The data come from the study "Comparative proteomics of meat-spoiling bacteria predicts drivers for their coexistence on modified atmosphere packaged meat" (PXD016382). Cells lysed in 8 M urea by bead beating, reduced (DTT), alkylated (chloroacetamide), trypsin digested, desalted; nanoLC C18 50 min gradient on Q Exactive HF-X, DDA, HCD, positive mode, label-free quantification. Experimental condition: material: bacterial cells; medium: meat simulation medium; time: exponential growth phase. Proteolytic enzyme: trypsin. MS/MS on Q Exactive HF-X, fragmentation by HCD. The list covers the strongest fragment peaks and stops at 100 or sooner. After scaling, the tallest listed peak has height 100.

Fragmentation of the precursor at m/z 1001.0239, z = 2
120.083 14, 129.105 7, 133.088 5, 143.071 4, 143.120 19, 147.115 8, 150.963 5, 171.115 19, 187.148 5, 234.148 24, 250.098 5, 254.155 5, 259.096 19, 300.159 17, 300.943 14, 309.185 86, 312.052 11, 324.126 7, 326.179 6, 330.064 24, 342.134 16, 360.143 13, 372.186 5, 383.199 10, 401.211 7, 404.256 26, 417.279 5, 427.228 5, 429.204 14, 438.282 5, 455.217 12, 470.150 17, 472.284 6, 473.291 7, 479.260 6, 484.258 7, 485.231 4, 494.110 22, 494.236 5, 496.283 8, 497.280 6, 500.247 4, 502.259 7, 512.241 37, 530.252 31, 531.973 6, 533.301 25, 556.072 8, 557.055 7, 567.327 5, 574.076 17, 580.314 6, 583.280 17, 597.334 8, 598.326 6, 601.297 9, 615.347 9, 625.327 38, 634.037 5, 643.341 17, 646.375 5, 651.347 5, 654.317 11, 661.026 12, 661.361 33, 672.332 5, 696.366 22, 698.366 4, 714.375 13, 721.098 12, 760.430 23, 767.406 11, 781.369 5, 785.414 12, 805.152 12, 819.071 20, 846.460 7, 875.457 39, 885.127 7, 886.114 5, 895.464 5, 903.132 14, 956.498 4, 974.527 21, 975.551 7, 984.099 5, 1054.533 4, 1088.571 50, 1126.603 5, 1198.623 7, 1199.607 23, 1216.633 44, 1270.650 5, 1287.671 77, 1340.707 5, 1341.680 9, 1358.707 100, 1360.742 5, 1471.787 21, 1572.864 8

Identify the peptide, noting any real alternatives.
GIEETIAAQNVDVQEGLSK (confidence 0.99)

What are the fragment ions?
ion	m/z
y13	1358.707
y12	1287.671
y10	1088.571
y11	1216.633
y8	875.457
b6-H2O	625.327
b5-H2O	512.241
y6	661.361
b5	530.252
y4	404.256
y5	533.301
y2	234.148
y11-NH3	1199.607
y7	760.430
b7-H2O	696.366
y9	974.527
y14	1471.787
a2	143.120
b2	171.115
internal EE	259.096
b6	643.341
b3	300.159
internal EET-H2O	342.134
b4	429.204
internal EET	360.143
b7	714.375
b8	785.414
b8-H2O	767.406
y13-NH3	1341.680
a6	615.347
y1	147.115
y1-H2O	129.105
y11-H2O	1198.623
a5	502.259
a4	401.211
y12-NH3	1270.650
y13-H2O	1340.707
b9-H2O	895.464

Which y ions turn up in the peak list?
y1, y2, y4, y5, y6, y7, y8, y9, y10, y11, y12, y13 and y14.

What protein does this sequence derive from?
Cation-translocating P-type ATPase (KIJ12_07290, A0A9Q3XTQ1, Leuconostoc gasicomitatum), residues 7 to 25; number of other genes with the same peptide: 1.

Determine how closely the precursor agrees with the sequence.
That is an error of +13.5 ppm, since the calculated m/z is 1001.0104.

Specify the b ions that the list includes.
b2, b3, b4, b5, b6, b7 and b8.